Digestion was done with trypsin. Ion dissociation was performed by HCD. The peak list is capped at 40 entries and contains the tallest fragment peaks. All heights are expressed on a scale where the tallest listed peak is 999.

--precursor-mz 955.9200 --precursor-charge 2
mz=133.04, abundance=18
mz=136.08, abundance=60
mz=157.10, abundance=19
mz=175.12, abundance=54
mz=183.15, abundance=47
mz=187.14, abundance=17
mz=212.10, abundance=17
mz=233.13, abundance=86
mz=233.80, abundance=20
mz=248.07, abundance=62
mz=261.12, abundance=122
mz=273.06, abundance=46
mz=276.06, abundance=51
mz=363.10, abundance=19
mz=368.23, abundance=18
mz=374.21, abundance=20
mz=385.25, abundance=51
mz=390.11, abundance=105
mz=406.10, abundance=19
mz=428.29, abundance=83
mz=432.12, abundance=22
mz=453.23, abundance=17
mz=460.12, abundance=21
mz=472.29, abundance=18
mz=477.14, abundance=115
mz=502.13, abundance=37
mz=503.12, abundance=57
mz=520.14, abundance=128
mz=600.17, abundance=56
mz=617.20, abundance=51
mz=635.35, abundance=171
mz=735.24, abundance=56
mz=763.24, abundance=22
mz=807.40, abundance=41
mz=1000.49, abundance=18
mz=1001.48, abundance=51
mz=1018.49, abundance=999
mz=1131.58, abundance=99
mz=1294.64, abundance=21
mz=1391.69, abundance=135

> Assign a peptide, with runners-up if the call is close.
(carb)-SC(cam)DNPYIPNGDYSPLR, probability 99%

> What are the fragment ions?
y1 (175.12); y3 (385.25); y4 (472.29); y5 (635.35); y7 (807.40); y9 (1018.49); y10 (1131.58); y11 (1294.64); y12 (1391.69); b3 (406.10); b4 (520.14); b5 (617.20); y3-17 (368.23); y9-18 (1000.49); y9-17 (1001.48); b2-18 (273.06); b4-18 (502.13); b4-17 (503.12); b5-17 (600.17); b6-17 (763.24); internal-NP (212.10); internal-PY-28 (233.13); internal-C(cam)D-28 (248.07); internal-PY (261.12); internal-C(cam)D (276.06); internal-PYI (374.21); internal-C(cam)DN (390.11); C(cam) immonium (133.04); Y immonium (136.08)

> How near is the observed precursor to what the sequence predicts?
The calculated m/z comes out at 955.9205, for an error of -0.5 ppm.

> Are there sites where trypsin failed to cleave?
Zero.

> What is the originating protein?
Complement factor H (CFH, P08603), residues 266 to 281.

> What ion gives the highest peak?
m/z 1018.49 corresponds to y9, i.e. the last 9 residues (PNGDYSPLR), charge 1+.